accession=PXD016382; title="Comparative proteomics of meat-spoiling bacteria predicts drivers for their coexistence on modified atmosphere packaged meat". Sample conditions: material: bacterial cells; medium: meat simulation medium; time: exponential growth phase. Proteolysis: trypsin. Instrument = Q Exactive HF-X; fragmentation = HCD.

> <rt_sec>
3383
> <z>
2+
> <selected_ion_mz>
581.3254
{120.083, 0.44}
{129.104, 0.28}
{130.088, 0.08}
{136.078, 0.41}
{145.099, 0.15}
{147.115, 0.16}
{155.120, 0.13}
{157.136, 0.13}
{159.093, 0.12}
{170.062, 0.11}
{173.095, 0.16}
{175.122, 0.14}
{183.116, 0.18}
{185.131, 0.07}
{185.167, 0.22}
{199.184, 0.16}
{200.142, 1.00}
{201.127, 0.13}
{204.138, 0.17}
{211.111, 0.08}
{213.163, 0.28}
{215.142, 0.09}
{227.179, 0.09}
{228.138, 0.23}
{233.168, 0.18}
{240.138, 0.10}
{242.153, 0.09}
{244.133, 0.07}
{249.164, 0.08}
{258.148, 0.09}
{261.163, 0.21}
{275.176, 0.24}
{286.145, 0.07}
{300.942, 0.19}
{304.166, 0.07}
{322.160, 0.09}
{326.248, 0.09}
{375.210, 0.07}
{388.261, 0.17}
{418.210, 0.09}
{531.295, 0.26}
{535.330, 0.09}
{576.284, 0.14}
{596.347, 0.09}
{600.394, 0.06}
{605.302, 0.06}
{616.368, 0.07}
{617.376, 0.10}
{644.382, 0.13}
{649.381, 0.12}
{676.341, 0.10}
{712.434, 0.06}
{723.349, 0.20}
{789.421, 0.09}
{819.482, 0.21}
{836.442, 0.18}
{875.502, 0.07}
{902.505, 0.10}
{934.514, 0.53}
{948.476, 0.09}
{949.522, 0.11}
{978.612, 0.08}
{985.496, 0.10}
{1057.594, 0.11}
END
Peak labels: 147.115 = y1, 204.138 = y2, 275.176 = y3, 388.261 = y4, 535.330 = y5, 649.381 = y6, 819.482 = y8, 934.514 = y9, 228.138 = b2, 129.104 = y1-H2O, 130.088 = y1-NH3, 258.148 = y3-NH3, 211.111 = b2-NH3, 200.142 = a2, 242.153 = int. LAG, 286.145 = int. LDG, 375.210 = int. LNF, 120.083 = immonium F
Candidate sequences:
1) NLDGLNFLAGK (high, 99%)
Monoisotopic mass: 1160.6190 Da
Precursor error: +14.9 ppm
Explained intensity: 41%
Cleavages seen: 8 of 10
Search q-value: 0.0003
From protein: Glucose-6-phosphate isomerase (pgi, A0A1D2LA04)
Location: 346-356
Taxon: Brochothrix thermosphacta
Precursor neutral mass: 1160.636 Da
Order not fixed by the main ion series: N1-L2, G4-L5